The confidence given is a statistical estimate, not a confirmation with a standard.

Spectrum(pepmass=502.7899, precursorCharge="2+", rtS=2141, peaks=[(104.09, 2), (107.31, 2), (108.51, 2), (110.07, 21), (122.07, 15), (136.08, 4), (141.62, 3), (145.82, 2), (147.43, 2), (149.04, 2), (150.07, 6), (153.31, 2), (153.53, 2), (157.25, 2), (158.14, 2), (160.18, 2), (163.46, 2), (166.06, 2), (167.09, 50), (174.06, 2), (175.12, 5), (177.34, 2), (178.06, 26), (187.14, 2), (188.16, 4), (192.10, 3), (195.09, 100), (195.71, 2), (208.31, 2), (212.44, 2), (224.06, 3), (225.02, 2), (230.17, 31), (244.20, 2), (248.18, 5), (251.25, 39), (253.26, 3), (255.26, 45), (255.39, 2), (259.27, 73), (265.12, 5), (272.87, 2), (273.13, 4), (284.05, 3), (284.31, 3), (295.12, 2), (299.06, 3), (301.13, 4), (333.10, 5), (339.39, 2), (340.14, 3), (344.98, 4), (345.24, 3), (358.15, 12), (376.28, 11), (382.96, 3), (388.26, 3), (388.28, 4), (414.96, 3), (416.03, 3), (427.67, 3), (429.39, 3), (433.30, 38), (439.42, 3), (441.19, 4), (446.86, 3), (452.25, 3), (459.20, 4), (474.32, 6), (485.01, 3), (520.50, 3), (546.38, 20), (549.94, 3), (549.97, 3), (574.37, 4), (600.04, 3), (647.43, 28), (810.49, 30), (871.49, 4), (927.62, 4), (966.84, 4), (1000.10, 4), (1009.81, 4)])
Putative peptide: GHYTIGK(+229.16), highly likely, 95%
PTMs: a TMT 6/10/11-plex tag on K7
Elemental formula: C43[13C]4H74N11[15N]O12
Theoretical neutral mass: 1003.5654 Da
Share of listed intensity explained: 50%
Backbone bonds with an ion: 5 of 6
Measured neutral mass: 1003.565 Da
Residues the ladder does not order: G1-H2
Identified fragments: b(2) at 195.09 | a(2) at 167.09 | y(2) at 433.30 | tag ion at 230.17 | y(5) at 810.49 | y(4) at 647.43 | H immonium at 110.07 | y(3) at 546.38 | b(3) at 358.15 | y(1) at 376.28 | internal YT at 265.12 | internal HY-CO at 273.13 | internal HY at 301.13 | b(4)-H2O at 441.19 | b(4) at 459.20 | Y immonium at 136.08 | b(3)-H2O at 340.14

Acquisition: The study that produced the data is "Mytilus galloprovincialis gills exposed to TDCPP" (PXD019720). Taxonomy: Mytilus galloprovincialis. Recorded for this sample: run type: fraction series; material: gills; mixed conditions: control, solvent control (acetone) and TDCPP 10 µg/L at 7 and 28 days; extract: high pH reversed-phase peptide fraction; fraction: fraction 6. Cleavage enzyme: trypsin. Instrument of acquisition: LTQ Orbitrap Elite.